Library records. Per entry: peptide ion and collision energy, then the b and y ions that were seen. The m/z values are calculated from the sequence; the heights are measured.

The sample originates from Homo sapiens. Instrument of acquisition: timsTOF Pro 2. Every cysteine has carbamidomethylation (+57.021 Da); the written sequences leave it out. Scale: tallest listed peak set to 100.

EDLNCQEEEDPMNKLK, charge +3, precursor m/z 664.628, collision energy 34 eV
358.161 86 b3
365.718 54 y6++
388.292 87 y3
472.204 17 b4
502.335 14 y4
632.234 50 b5
633.375 51 y5
680.824 61 y11++
730.428 61 y6
760.840 56 y12++
817.861 57 y13++
845.455 59 y7
874.403 100 y14++
889.336 37 b7
974.498 84 y8
1103.540 44 y9
1232.583 33 y10

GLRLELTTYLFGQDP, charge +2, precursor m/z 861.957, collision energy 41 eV
416.178 52 y4
563.246 61 y5
569.341 100 b5
682.425 93 b6
783.472 62 b7
884.520 68 b8
940.441 75 y8
1047.583 20 b9
1154.573 45 y10
1160.667 66 b10
1307.736 59 b11
1364.757 18 b12
1396.699 93 y12
1492.816 98 b13
1607.843 84 b14

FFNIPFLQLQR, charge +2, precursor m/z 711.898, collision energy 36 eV
295.144 58 b2
303.178 20 y2
409.187 84 b3
416.262 7 y3
522.271 6 b4
544.320 22 y4
657.404 22 y5
766.392 7 b6
804.473 13 y6
879.476 7 b7
901.525 100 y7
1014.609 9 y8
1128.652 26 y9
1275.721 15 y10

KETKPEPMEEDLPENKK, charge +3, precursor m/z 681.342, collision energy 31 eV
389.251 29 y3
471.242 54 b8++
486.753 90 y8++
487.287 59 b4
535.763 100 b9++
615.346 64 y5
616.795 90 y10++
657.798 75 b11++
665.321 59 y11++
713.383 35 b6
714.340 31 b12++
728.430 67 y6
778.369 16 y13++
842.417 12 y14++
948.456 27 b16++
957.462 29 y16++
972.500 59 y8
1101.542 43 y9
1314.588 28 b11

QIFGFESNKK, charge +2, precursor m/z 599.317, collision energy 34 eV
147.113 94 y1
242.150 45 b2
275.208 91 y2
389.218 31 b3
389.251 41 y3
476.283 100 y4
593.308 24 b5
605.325 60 y5
752.394 26 y6
809.383 34 b7
809.415 62 y7
956.484 73 y8